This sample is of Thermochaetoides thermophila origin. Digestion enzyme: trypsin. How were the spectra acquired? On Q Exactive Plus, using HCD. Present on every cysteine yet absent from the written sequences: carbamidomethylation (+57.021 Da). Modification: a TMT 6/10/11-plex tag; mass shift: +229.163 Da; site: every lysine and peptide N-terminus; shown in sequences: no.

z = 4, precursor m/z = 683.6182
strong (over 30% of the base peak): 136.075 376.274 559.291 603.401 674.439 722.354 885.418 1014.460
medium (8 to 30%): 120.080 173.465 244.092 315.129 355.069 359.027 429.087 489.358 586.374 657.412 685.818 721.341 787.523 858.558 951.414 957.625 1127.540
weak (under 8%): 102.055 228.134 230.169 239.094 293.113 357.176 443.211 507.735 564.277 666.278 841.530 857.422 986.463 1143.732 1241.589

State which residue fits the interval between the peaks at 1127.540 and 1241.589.
The spacing comes out at 114.049. That corresponds to asparagine (N), residue mass 114.043.

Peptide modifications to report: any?
None to report.

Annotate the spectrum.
[(102.06, "imm E"), (120.08, "imm F"), (136.08, "imm Y"), (228.13, "int IN"), (230.17, "cleaved tag"), (244.09, "int NE"), (293.11, "int YE"), (315.13, "int NEA"), (357.18, "int EIN"), (376.27, "y1"), (489.36, "y2"), (559.29, "b3"), (586.37, "y3-NH3"), (603.40, "y3"), (657.41, "y4-NH3"), (674.44, "y4"), (722.35, "b4"), (787.52, "y5"), (841.53, "y6-NH3"), (857.42, "a5"), (858.56, "y6"), (885.42, "b5"), (957.63, "y7"), (986.46, "a6"), (1014.46, "b6"), (1127.54, "b7"), (1143.73, "y9"), (1241.59, "b8")]

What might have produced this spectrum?
DVDYYEINEAFSVVALANIK
ID confidence: secure
Runners-up: none in contention

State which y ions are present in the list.
y1, y2, y3, y4, y5, y6, y7 and y9.